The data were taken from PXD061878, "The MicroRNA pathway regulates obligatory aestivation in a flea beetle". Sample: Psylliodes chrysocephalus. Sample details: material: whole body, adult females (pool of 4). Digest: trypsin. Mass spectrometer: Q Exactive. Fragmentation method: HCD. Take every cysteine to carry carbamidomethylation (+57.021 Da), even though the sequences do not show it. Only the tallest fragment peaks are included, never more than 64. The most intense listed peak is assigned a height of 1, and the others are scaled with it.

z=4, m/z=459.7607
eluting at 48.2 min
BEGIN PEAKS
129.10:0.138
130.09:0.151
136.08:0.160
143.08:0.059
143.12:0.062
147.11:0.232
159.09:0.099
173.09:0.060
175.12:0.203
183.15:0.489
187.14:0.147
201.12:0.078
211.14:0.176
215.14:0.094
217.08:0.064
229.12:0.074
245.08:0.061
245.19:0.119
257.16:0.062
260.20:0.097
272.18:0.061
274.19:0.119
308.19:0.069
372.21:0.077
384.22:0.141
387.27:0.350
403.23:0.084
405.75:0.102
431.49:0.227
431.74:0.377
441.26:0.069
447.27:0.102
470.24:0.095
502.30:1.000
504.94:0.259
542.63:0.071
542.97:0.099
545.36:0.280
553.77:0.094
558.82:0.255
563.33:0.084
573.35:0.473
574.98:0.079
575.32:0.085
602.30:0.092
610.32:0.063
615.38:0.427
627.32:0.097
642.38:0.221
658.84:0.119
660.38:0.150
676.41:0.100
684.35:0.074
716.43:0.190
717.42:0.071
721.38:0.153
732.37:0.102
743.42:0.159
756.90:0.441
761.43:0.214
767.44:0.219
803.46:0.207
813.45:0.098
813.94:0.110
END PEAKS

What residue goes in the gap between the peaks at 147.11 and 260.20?
With a residue mass of 113.08, leucine or isoleucine (L/I) matches the gap of 113.09.

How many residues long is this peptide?
16 amino acid residues.

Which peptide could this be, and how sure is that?
LPIAGMHPDRVELFIK, 99%

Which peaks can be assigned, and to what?
129.10 is y1-H2O | 130.09 is y1-NH3 | 147.11 is y1 | 183.15 is a2 | 211.14 is b2 | 260.20 is y2 | 431.49 is y15^4+ | 431.74 is y15^4+ iso1 | 470.24 is internal PIAGM | 504.94 is y13^3+ | 542.63 is y14^3+ | 542.97 is y14^3+ iso1 | 558.82 is y9^2+ | 574.98 is y15^3+ | 658.84 is b12^2+ | 721.38 is y12^2+ | 756.90 is y13^2+ | 813.45 is y14^2+
Apparently also in the isolation window: RVFGISTLDIVR/3 at m/z 459.27, with 175.12 is y1 | 274.19 is y2 | 387.27 is y3 | 502.30 is y4 | 573.35 is b5 | 615.38 is y5 | 660.38 is b6 | 716.43 is y6 | 761.43 is b7 | 803.46 is y7